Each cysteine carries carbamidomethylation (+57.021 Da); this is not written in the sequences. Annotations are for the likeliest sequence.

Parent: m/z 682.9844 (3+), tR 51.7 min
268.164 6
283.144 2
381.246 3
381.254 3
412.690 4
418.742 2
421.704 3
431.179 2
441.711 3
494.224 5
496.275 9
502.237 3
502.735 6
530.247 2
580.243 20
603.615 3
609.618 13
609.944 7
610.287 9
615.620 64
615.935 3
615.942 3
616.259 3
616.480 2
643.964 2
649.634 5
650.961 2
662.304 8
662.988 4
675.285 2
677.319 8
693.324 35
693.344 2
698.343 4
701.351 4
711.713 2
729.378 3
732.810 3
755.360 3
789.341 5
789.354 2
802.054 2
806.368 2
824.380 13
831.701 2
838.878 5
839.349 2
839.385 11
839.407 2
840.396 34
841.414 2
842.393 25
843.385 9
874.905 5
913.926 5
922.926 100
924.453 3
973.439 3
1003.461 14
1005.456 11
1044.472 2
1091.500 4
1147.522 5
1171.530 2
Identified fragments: nothing assigned
Putative peptide: unassigned
Measured neutral mass: 2045.931 Da

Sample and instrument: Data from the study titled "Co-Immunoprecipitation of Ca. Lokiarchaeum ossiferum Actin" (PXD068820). Taxonomy: Candidatus Lokiarchaeum ossiferum. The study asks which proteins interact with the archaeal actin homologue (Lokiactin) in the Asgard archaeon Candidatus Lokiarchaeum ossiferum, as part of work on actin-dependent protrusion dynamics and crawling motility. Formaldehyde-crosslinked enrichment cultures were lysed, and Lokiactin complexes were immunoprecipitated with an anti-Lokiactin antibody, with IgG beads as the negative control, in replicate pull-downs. Experimental condition: material: formaldehyde-crosslinked cell lysate; treatment: anti-Lokiactin antibody pull-down; extract: immunoprecipitation, on-bead digest. Digestion was done with trypsin. Recorded on timsTOF HT.